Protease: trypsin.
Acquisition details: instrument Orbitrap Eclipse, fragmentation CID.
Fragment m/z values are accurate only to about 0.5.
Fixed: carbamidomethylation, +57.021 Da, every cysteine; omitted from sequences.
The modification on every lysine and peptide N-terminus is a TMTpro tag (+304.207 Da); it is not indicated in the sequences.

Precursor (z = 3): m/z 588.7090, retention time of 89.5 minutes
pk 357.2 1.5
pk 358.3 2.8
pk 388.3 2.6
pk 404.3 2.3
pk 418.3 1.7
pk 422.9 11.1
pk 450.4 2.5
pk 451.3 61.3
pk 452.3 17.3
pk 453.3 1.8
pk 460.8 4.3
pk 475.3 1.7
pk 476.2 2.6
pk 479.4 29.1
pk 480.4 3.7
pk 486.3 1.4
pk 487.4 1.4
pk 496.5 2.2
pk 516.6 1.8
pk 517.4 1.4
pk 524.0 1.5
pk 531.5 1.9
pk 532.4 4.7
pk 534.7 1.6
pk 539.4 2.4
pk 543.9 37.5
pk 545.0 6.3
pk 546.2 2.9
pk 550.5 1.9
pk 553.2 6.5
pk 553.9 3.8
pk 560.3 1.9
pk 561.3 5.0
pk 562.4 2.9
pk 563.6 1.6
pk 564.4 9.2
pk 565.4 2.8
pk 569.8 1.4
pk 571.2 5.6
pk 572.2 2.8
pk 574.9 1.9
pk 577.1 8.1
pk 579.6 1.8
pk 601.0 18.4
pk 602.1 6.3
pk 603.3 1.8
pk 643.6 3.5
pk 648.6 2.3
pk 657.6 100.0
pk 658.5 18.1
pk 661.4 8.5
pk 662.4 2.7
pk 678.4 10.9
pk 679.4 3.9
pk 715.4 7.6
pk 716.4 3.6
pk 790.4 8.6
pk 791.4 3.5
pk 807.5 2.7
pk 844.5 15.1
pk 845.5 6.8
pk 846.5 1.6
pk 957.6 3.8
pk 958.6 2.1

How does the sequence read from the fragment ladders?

For precursor m/z 588.7090 and charge 3+: neutral mass 1763.105 Da.

y series, reading in from the C-terminus, initial value water plus a proton (19.018):
y1 451.3: +432.3 = K(+304.21)
y2 564.4: +113.1 = L/I
y3 678.4: +114.0 = N
y4 807.5: +129.1 = E
Step from the final y ion to the whole peptide (MH+): 956.6 = a gap, not read here

b series read N-terminus first; origin at a proton (1.007):
b? 715.4: +714.4 = a gap, not read here
b? 844.5: +129.1 = E
b? 957.6: +113.1 = L/I

So far the sequence reads [714.4 Da]ELENLK, with masses in place of the unread parts. Each L may be isoleucine.

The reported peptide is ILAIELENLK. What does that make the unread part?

714.4 Da is (tmtpro)-ILAI, whose residues add up to 714.496.
Total: 1763.105 Da calculated, 1763.105 Da from the precursor.

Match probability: 0.99
Peaks accounted for: b9²⁺ (657.6); y1 (451.3); b7²⁺ (543.9); b6²⁺ (479.4); b8²⁺ (601.0); y1 iso1 (452.3); b5 (844.5); b5²⁺ (422.9); y3 (678.4); y2 (564.4); y4-NH3 (790.4); y3-NH3 (661.4); b4 (715.4); b5 iso1 (845.5); y5²⁺ (460.8); y3 iso1 (679.4); b6 (957.6); b4 iso1 (716.4); y4-NH3 iso1 (791.4); y2 iso1 (565.4); y4 (807.5); y3-NH3 iso1 (662.4); b6 iso1 (958.6)